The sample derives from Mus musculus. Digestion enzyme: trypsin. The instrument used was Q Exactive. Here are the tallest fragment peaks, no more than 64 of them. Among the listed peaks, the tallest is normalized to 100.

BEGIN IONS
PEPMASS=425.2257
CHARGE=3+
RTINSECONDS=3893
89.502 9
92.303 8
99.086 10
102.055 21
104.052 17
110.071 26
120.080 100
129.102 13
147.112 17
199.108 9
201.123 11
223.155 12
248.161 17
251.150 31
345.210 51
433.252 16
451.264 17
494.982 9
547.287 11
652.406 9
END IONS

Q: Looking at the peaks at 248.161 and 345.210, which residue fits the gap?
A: Observed difference: 97.049. Matching residue: proline (P). Residue mass: 97.053.

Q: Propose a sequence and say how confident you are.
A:
- HLTVFEAMPTK | 0.99

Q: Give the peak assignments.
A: 120.080 = imm. F, 345.210 = y(3), 251.150 = b(2), 110.071 = imm. H, 102.055 = imm. E, 451.264 = b(4), 104.052 = imm. M, 147.112 = y(1), 248.161 = y(2), 433.252 = b(4)-H2O, 129.102 = y(1)-H2O, 223.155 = a(2), 547.287 = y(5), 201.123 = internal-TV, 199.108 = internal-PT

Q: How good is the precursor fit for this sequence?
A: Calculated m/z 425.2252 implies an error of +1.3 ppm.

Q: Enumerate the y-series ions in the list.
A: y1, y2, y3 and y5.